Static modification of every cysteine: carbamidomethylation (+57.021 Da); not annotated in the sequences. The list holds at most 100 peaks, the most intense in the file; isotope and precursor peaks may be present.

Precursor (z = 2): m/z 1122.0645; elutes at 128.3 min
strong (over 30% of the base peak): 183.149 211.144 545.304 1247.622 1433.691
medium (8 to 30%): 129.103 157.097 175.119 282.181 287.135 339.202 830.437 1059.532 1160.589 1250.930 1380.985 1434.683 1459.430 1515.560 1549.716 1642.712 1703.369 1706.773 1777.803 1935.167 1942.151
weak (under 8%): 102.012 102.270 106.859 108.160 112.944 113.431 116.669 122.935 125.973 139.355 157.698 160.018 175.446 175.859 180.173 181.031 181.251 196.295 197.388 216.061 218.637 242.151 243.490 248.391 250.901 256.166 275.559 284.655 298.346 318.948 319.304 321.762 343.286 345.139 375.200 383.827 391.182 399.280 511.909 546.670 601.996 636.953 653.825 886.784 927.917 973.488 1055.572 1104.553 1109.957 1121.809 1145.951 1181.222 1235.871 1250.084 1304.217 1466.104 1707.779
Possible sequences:
- GVVPLAGTDGESTTQGLDGLAER [0.99]
Modified residues: none
Mass error: +3.0 ppm
Bonds covered: 12 of 22
Taxon: Mytilus galloprovincialis
Order taken from the database: G1-V2, P4-L5, G7-D9, G10-E11, T14-Q15, G16-D18, G19-L20, A21-E22
Peak labels: a2 at 129.103, b2 at 157.097, y1 at 175.119, int. PL-CO at 183.149, int. PL at 211.144, int. LAG at 242.151, b3 at 256.166, int. PLA at 282.181, y2-NH3 at 287.135, int. PLAG at 339.202, int. AGTD at 345.139, y3 at 375.200, y5 at 545.304, y8 at 830.437, y10 at 1059.532, y11 at 1160.589, y12 at 1247.622, y14 at 1433.691, y14 M+1 at 1434.683, y17 at 1706.773, y17 M+1 at 1707.779, y18 at 1777.803

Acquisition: The origin of the sample is Mytilus galloprovincialis. Conditions of this sample: run type: fraction series; material: hemocytes; tmt mix: 5 control and 5 Vibrio splendidus infected pools; fraction: high pH fraction 1. Cleaved with trypsin. Data acquired on LTQ Orbitrap Elite.